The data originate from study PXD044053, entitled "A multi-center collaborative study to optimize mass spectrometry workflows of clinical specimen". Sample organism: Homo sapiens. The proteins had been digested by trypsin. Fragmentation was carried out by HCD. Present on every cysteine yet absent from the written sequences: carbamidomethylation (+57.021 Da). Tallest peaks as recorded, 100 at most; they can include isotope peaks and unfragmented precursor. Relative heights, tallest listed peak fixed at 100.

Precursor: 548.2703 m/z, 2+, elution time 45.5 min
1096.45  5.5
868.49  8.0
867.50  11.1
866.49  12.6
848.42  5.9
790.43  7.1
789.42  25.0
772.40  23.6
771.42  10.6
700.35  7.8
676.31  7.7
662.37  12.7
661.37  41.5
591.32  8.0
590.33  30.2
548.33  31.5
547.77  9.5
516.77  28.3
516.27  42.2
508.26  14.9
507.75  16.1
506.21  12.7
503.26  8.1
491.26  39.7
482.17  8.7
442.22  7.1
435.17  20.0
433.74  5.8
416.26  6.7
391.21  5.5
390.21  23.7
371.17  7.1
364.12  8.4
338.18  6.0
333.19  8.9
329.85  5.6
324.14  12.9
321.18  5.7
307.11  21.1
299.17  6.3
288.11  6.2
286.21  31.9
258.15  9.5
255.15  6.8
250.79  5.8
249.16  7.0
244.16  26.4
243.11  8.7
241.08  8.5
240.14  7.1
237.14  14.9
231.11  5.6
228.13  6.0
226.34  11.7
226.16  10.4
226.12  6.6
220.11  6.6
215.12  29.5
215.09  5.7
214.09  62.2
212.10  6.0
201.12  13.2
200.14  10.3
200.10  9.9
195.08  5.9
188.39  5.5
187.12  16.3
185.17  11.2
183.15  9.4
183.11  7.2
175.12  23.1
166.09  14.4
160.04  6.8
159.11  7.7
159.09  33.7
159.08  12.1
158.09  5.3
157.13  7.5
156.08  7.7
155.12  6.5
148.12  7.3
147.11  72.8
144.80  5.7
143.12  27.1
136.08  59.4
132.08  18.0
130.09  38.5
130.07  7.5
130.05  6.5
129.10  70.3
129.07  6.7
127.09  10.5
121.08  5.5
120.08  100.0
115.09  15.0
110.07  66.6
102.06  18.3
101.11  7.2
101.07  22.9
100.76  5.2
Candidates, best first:
1. (fo)-FMQAVTGWK, very likely
Formula: C51H74N12O13S
Monoisotopic mass: 1094.5219 Da
Intensity explained: 40%
Bond coverage: 7 of 8
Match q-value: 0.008
Protein: Angiotensinogen (AGT, P01019)
Position in protein: 245-253
Organism: Homo sapiens
Measured neutral mass: 1094.526 Da
Residues whose order the peaks leave open: F1-M2
Peak identities: imm(F) at 120.08, y1 at 147.11, y1-H2O at 129.10, y6 at 661.37, y4 at 491.26, y1-NH3 at 130.09, imm(W) at 159.09, y5 at 590.33, y7 at 789.42, y3 at 390.21, y7-NH3 at 772.40, imm(Q) at 101.07, b2 at 307.11, b3 at 435.17, b4 at 506.21, y6+i at 662.37, y7-H2O at 771.42, internal VTG at 258.15, y2 at 333.19, y1+i at 148.12, imm(K) at 101.11, internal VTG-H2O at 240.14, y7+i at 790.43, internal QAV at 299.17, imm(F)+i at 121.08